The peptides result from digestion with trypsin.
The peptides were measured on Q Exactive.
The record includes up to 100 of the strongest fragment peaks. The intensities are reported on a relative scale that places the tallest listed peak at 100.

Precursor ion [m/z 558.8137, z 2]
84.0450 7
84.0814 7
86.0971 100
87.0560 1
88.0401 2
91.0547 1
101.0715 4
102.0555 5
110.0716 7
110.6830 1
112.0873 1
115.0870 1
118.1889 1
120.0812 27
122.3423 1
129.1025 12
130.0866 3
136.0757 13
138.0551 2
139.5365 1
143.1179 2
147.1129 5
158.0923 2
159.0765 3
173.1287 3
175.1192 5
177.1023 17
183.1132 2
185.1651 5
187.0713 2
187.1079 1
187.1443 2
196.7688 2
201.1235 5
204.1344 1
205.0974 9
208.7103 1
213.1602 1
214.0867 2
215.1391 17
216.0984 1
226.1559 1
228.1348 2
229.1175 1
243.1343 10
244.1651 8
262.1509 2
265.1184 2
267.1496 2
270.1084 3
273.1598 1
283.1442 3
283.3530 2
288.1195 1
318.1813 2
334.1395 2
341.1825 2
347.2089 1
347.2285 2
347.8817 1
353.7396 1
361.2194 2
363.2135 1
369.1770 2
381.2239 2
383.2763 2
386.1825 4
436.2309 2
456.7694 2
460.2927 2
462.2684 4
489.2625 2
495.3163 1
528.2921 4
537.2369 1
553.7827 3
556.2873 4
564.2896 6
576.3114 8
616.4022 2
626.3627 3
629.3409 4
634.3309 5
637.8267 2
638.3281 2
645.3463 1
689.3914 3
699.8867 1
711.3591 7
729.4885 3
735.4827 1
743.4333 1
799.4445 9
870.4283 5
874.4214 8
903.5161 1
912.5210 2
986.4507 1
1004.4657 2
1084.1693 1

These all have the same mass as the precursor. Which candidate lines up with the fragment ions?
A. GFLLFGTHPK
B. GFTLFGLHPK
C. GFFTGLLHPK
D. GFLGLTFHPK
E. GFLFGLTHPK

The answer is D. A count of matched b and y ions gives 8 for A, 6 for B, 6 for C, 10 for D and 8 for E.

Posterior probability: 99%
Explained peaks: 84.0814 = immonium K-NH3, 86.0971 = immonium L/I, 110.0716 = immonium H, 120.0812 = immonium F, 129.1025 = y1-H2O, 130.0866 = y1-NH3, 147.1129 = y1, 177.1023 = a2, 187.1443 = LT-CO internal, 205.0974 = b2, 215.1391 = LT internal, 226.1559 = y2-H2O, 244.1651 = y2, 318.1813 = b3, 363.2135 = y3-H2O, 381.2239 = y3, 386.1825 = TFH internal, 456.7694 = y8++, 528.2921 = y4, 629.3409 = y5, 799.4445 = y7, 912.5210 = y8